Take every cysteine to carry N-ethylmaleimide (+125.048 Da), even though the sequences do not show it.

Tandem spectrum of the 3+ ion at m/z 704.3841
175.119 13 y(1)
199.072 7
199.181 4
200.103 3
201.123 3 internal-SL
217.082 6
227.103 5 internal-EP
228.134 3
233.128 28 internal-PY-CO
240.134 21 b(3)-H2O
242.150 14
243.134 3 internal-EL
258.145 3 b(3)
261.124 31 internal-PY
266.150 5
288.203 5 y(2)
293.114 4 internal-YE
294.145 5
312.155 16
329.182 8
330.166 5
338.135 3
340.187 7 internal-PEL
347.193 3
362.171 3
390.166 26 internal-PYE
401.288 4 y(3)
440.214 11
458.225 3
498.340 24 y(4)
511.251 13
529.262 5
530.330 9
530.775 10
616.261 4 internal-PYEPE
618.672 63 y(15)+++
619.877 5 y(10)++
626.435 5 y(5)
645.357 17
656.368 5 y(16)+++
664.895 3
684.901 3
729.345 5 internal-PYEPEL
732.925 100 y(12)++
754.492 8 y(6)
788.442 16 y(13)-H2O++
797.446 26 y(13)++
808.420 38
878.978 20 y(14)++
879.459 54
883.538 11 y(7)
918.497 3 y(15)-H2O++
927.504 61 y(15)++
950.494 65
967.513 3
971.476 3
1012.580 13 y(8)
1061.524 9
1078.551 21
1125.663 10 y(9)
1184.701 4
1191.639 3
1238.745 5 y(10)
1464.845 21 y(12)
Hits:
* GSLPYEPELLEEQKPLLR | very high
Mods: none; Chemical formula: C96H155N23O30; Precursor mass error: -0.3 ppm; Protein: Mediator of RNA polymerase II transcription subunit 23 (MED23, Q9W1X7); Protein's organism: Drosophila melanogaster; Precursor neutral mass: 2110.130 Da; Residues the ladder does not order: G1-S2, P7-E8
Further peaks fit a co-eluting peptide: ESLQAAYDELLR [z=2] - b(2) (217.08) | b(3) (330.17) | b(4) (458.23) | b(5) (529.26) | y(4) (530.33) | y(5) (645.36) | y(6) (808.42) | y(7) (879.46) | y(8) (950.49) | y(9) (1078.55) | y(10) (1191.64)

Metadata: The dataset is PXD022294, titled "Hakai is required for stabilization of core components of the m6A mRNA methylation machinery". The sample analysed here came from Drosophila melanogaster. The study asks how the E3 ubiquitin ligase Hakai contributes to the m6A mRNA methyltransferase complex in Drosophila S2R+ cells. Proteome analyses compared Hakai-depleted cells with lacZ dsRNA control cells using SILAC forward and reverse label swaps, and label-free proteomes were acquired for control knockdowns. Conditions of this sample: strain: S2R+; material: cells; genotype: control knockdown (lacZ dsRNA). For digestion, trypsin was used. Instrument: Q Exactive Plus (fragmentation by HCD).